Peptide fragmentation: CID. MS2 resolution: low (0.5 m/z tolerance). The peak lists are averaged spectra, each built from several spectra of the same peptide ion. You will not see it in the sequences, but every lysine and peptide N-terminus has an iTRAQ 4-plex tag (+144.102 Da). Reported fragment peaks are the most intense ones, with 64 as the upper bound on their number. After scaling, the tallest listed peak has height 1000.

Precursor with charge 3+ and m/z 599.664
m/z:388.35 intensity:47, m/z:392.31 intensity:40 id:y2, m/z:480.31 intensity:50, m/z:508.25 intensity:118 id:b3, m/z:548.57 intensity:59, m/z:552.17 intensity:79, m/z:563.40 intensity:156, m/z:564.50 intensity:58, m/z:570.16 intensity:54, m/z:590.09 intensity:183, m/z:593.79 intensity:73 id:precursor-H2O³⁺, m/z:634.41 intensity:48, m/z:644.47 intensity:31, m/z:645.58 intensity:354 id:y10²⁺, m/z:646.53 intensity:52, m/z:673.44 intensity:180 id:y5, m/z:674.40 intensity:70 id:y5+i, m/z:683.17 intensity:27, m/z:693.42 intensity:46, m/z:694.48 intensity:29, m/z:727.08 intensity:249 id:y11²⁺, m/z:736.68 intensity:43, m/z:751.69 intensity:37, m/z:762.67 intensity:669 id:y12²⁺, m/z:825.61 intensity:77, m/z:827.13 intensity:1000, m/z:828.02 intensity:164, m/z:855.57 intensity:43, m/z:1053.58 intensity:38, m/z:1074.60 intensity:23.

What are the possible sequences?
EAYAPYERPALTK (prob. 99%)

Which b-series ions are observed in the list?
b3.

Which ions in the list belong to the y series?
y2, y5, y10, y11 and y12.